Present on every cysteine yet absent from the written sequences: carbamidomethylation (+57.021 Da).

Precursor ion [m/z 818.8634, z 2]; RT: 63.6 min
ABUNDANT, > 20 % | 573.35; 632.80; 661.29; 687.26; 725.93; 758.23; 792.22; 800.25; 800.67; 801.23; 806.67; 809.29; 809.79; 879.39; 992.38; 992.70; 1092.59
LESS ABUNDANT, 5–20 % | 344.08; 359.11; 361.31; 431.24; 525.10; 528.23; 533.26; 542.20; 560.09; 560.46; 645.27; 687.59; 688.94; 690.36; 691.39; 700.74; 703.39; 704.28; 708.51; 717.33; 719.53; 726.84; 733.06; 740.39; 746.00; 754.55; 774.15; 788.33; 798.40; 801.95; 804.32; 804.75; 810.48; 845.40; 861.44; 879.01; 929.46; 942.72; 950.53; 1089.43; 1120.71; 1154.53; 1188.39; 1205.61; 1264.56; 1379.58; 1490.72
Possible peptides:
* ADADGSGALSMTEFHK	almost certain
Modifications: none
Mass error: -4.7 ppm
Backbone bonds with an ion: 11 of 15
From protein: EF-hand domain-containing protein (AB1Y20_010762, A0AB34ISF1)
Protein positions: 184-199
Taxon: Prymnesium parvum
Observed mass: 1635.712 Da
Ions assigned: 431.24 -> y3 | 542.20 -> y4-18 | 560.09 -> y4 | 632.80 -> y12^2 | 645.27 -> b8 | 661.29 -> y5 | 690.36 -> y13^2 | 725.93 -> y14^2 | 740.39 -> b9-18 | 746.00 -> b15^2 | 758.23 -> b9 | 792.22 -> y6 | 809.79 -> prec-18^2 | 845.40 -> b10 | 861.44 -> y7-18 | 879.39 -> y7 | 992.38 -> y8 | 1120.71 -> y10 | 1188.39 -> b13-18 | 1264.56 -> y12 | 1379.58 -> y13 | 1490.72 -> b15

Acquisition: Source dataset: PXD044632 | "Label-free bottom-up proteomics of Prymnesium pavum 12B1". The biological source of the sample is Prymnesium parvum. The digesting enzyme was trypsin. The spectra come from Orbitrap Fusion, and fragmentation was by CID. The fragment scans are low resolution (about ±0.5 m/z).